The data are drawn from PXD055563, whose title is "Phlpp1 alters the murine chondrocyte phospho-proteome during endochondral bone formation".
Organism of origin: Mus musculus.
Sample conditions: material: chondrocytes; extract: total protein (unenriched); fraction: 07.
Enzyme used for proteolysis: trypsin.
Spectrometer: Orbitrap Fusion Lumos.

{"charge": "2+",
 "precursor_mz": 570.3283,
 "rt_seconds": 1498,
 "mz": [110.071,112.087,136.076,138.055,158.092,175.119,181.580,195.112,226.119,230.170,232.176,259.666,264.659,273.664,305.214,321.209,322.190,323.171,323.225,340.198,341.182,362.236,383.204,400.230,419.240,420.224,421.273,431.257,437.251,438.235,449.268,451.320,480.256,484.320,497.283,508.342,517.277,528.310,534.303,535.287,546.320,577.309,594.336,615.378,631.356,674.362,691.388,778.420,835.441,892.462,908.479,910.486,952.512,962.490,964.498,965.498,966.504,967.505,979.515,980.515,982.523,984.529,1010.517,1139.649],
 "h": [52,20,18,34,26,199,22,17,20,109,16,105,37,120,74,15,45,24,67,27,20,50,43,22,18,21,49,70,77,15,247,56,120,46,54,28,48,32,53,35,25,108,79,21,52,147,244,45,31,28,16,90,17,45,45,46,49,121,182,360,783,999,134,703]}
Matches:
1) [TMTpro]-GSPPPPQR (prob. 99%)
Mods: a TMTpro tag on the N-terminus
Precursor error: +0.1 ppm
Share of listed intensity explained: 38%
Bond coverage: 6 of 7
Protein's organism: Mus musculus
Precursor neutral mass: 1138.642 Da
Order not shown by the fragments: P6-Q7
Annotation: [(112.087, "R-NH3 immonium"), (158.092, "y1-NH3"), (175.119, "y1"), (305.214, "whole tag"), (323.171, "internal PPQ"), (362.236, "b1"), (383.204, "y3-NH3"), (400.230, "y3"), (420.224, "internal PPPQ"), (421.273, "a2"), (431.257, "b2-H2O"), (449.268, "b2"), (480.256, "y4-NH3"), (497.283, "y4"), (517.277, "internal PPPPQ"), (528.310, "b3-H2O"), (546.320, "b3"), (577.309, "y5-NH3"), (594.336, "y5"), (674.362, "y6-NH3"), (691.388, "y6"), (778.420, "y7"), (1139.649, "p")]